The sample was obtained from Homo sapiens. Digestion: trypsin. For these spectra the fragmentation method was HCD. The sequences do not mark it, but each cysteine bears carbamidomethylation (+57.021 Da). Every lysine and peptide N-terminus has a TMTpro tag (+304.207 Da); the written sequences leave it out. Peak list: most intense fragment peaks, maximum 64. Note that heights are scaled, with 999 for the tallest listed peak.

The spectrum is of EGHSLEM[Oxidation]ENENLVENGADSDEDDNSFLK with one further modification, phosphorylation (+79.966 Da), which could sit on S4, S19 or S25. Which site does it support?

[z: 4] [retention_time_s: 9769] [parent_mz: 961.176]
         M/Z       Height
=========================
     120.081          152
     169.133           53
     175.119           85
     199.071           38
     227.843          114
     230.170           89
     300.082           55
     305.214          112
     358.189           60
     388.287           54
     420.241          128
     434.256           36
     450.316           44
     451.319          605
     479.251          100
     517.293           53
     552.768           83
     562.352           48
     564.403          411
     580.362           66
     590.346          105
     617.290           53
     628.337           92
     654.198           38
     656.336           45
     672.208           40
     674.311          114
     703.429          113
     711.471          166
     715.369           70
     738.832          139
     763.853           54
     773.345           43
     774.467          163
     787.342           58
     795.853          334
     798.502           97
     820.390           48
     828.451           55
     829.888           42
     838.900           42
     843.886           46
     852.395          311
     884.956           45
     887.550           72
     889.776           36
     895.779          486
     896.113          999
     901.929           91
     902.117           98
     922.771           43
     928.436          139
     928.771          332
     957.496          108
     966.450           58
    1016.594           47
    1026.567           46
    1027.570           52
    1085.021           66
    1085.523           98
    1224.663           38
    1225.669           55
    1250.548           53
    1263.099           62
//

The ion evidence from y4+ at 798.502 and y6+ at 1027.570 matches a modified S19 and not a modification on S25. A fit to b10++ at 738.832, b11++ at 795.853 and b12++ at 852.395 is obtained with S19 and not with S4. The modification is on S19: EGHSLEM[Oxidation]ENENLVENGADS[Phospho]DEDDNSFLK.

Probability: 99%
Labelled peaks: immonium F at 120.081, cleaved tag at 305.214, b4++ at 358.189, b1+ at 434.256, y1+ at 451.319, b6++ at 479.251, b7++ at 552.768, y2+ at 564.403, b8++ at 617.290, b3+ at 628.337, b9++ at 674.311, y3+ at 711.471, b4+ at 715.369, b10++ at 738.832, b11-NH3++ at 787.342, b11++ at 795.853, y4+ at 798.502, b5+ at 828.451, b12-NH3++ at 843.886, b12++ at 852.395, b13++ at 901.929, b6+ at 957.496, b14++ at 966.450, y6+ at 1027.570